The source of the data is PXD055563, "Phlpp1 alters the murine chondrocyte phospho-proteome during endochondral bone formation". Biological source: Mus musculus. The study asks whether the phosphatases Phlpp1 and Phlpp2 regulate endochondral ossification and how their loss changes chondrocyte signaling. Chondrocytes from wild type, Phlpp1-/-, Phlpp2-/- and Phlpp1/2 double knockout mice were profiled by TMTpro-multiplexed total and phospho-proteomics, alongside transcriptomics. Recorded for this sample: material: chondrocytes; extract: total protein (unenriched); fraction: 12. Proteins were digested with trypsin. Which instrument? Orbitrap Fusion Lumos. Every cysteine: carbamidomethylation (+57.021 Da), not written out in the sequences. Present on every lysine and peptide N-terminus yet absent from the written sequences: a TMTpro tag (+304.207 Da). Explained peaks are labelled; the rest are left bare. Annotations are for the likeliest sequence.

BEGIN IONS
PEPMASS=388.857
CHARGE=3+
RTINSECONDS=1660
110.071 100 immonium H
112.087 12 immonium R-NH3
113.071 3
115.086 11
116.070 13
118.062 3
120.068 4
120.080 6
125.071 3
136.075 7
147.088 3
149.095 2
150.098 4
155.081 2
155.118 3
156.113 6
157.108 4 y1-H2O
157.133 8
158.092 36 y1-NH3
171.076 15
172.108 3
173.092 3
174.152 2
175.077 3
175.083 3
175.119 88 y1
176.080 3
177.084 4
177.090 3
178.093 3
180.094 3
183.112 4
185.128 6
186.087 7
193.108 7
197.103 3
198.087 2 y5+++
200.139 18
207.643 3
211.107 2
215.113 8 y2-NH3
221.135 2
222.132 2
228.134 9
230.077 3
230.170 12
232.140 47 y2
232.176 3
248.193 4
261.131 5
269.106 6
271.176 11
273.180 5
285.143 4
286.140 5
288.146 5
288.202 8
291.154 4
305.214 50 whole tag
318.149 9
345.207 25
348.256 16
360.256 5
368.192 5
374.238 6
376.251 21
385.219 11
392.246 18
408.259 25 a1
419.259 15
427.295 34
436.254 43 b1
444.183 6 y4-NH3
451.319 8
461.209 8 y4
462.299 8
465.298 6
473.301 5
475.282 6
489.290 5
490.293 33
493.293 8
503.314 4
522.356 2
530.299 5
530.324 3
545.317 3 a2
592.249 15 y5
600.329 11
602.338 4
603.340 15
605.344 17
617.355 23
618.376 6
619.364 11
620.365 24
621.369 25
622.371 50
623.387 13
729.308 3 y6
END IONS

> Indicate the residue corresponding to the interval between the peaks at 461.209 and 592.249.
The separation is 131.040, consistent with methionine (M) at residue mass 131.040.

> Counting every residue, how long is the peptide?
Its length is 7 residues.

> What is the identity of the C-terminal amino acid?
Arginine, symbol R.

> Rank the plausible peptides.
MHMNDGR, probable